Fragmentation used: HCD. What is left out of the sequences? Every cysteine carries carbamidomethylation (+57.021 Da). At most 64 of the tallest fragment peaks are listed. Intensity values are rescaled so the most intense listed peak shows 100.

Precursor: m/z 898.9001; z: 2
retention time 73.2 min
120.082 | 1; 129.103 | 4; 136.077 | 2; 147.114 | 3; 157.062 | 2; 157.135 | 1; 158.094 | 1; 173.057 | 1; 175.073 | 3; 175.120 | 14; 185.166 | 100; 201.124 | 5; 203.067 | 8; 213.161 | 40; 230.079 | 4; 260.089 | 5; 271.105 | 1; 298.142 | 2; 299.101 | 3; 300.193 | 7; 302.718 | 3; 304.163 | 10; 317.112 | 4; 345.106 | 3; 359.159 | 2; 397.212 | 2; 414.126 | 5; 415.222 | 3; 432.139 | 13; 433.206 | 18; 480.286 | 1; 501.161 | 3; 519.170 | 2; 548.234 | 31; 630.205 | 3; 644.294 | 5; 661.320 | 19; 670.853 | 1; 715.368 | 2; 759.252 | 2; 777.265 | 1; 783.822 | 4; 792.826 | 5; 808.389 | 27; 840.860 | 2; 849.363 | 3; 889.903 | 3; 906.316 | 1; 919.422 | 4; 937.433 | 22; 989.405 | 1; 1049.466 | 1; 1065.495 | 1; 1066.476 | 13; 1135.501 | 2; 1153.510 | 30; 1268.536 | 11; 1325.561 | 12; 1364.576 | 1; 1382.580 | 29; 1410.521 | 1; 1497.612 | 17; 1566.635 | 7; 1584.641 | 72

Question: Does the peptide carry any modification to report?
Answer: Affirmative: deamidation on Q10.

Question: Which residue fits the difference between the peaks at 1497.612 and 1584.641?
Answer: The residue matching the gap of 87.029 is serine (S), residue mass 87.032.

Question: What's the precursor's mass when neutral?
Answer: The expression (m/z − 1.00728) × 2 evaluates to 1795.786 Da.

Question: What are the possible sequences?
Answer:
1. VISDGGDSEQ[+0.9840]FIDEER, almost certain

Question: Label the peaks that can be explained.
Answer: a2 185.166 | y14 1584.641 | b2 213.161 | y4 548.234 | y9 1153.510 | y12 1382.580 | y6 808.389 | y7 937.433 | y5 661.320 | y3 433.206 | y13 1497.612 | y1 175.120 | y8 1066.476 | y11 1325.561 | y10 1268.536 | y2 304.163 | internal SD 203.067 | b3 300.193 | y14-H2O 1566.635 | internal IS 201.124 | y14²⁺ 792.826 | b7 644.294 | internal SDG 260.089 | internal SDGG 317.112 | y7-H2O 919.422 | internal DGG 230.079 | y14-H2O²⁺ 783.822 | internal DGGD 345.106 | b4 415.222 | prec-H2O²⁺ 889.903 | internal SD-CO 175.073 | y15²⁺ 849.363 | b4-H2O 397.212 | y9-H2O 1135.501 | y15-NH3²⁺ 840.860 | immonium F 120.082 | b10 989.405 | internal DG 173.057 | y1-NH3 158.094

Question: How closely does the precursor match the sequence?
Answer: +6.0 ppm, based on a calculated m/z of 898.8947.